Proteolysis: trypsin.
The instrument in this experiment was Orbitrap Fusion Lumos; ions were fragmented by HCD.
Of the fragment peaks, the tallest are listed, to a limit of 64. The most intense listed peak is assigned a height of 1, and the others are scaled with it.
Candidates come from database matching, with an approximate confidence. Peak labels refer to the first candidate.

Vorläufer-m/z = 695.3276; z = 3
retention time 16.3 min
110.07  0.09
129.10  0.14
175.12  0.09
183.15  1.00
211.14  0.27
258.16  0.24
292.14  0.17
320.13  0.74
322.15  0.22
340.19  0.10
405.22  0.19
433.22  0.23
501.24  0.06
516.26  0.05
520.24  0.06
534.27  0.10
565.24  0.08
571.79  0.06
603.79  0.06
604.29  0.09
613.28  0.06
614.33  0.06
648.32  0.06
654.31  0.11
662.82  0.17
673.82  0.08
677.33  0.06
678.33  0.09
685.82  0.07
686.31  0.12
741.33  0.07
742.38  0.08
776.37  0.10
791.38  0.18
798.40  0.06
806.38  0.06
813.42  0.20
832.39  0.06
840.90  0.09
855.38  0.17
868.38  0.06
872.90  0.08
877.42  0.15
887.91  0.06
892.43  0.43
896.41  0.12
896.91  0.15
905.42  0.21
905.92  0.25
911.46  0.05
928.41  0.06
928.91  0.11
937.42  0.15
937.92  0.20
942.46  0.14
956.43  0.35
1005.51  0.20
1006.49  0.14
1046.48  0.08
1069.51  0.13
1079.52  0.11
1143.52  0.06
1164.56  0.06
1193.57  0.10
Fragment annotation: 175.12 = y1, 322.15 = y2, 565.24 = y4, 678.33 = y5, 806.38 = y6, 877.42 = y7, 1143.52 = y9, 872.90 = y14^2, 937.42 = y15^2, 211.14 = b2, 340.19 = b3, 604.29 = b10^2, 258.16 = y2-CH4SO, 501.24 = y4-CH4SO, 742.38 = y6-CH4SO, 813.42 = y7-CH4SO, 942.46 = y8-CH4SO, 1079.52 = y9-CH4SO, 1193.57 = y10-CH4SO, 840.90 = y14-CH4SO^2, 905.42 = y15-CH4SO^2, 928.41 = y15-H2O^2, 928.91 = y15-NH3^2, 183.15 = a2, 110.07 = immonium H, 905.92 = y15-CH4SO^2 iso1, 937.92 = y15^2 iso1
Match: [+26.0157]-ALEEETKNHEAQIQDM[+15.9949]R - 0.80; or something unlisted - 0.20
Measured neutral mass: 2082.961 Da